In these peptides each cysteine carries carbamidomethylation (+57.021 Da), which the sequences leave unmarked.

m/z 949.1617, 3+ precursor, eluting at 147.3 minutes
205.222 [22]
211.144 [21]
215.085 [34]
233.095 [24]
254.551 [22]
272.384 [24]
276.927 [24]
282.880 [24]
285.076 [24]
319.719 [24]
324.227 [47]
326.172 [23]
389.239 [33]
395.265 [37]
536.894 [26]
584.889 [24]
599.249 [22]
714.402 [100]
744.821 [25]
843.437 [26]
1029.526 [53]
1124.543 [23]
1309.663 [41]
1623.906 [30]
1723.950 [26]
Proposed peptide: MTLPLIAITYLDQTNQWEPEVIEK, low
Matched peaks:
ion	m/z
b(2)-H2O	215.09
b(2)	233.10
internal LPL	324.23
internal PEV	326.17
y(3)	389.24
internal PLIA	395.27
y(6)	714.40
y(7)	843.44
y(8)	1029.53

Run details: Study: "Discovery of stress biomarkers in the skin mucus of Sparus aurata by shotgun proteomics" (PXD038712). Sample from Sparus aurata. Proteins were cut into peptides with trypsin. Mass spectrometer: Q Exactive.